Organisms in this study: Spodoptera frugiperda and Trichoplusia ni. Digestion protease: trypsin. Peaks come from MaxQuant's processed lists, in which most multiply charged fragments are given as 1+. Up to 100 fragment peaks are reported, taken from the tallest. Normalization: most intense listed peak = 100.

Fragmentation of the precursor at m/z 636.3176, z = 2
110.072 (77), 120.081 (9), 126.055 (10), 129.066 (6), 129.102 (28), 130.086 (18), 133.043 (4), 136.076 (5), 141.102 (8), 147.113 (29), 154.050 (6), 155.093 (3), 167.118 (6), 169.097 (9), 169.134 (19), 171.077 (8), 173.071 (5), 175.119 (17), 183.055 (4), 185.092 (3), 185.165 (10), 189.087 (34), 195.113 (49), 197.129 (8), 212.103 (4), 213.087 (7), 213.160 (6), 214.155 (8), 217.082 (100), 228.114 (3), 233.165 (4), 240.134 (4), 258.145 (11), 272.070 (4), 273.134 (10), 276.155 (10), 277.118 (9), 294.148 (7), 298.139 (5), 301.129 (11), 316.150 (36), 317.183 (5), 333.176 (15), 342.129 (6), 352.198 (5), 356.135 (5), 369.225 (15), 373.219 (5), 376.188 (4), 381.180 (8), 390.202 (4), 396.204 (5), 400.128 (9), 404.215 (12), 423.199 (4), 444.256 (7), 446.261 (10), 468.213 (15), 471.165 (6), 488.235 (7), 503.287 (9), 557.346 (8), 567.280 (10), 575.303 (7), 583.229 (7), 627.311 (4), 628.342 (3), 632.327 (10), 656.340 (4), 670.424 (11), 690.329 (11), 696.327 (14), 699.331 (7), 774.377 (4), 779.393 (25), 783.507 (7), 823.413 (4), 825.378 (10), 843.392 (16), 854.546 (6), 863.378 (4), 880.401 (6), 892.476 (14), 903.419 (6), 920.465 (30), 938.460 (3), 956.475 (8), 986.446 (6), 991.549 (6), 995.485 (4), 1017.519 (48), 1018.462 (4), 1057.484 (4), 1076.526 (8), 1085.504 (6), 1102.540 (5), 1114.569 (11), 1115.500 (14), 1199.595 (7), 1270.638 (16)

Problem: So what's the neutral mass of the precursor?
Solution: Take the m/z, subtract 1.00728, multiply what remains by 2, and you get 1270.621 Da.

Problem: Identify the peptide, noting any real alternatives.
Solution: SEVLFEVSSM(ox)K
Conf.: highly likely, 90%

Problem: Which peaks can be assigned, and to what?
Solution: {"F immonium": 120.081, "y1-H2O": 129.102, "y1-NH3": 130.086, "y1": 147.113, "a2": 189.087, "b2": 217.082, "y2-NH3": 277.118, "y2": 294.148, "b3-H2O": 298.139, "b3": 316.150, "y3-CH4SO": 317.183, "int FEV": 376.188, "y3": 381.180, "int LFE": 390.202, "y4-CH4SO": 404.215, "y4": 468.213, "y5": 567.280, "precursor-H2O 2+": 627.311, "y6-CH4SO": 632.327, "y6": 696.327, "y7-CH4SO": 779.393, "y7-H2O": 825.378, "y7": 843.392, "y8-CH4SO": 892.476, "y8-H2O": 938.460, "y8": 956.475, "y9-CH4SO": 991.549}

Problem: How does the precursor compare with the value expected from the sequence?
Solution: That is an error of +7.2 ppm, since the calculated m/z is 636.3130.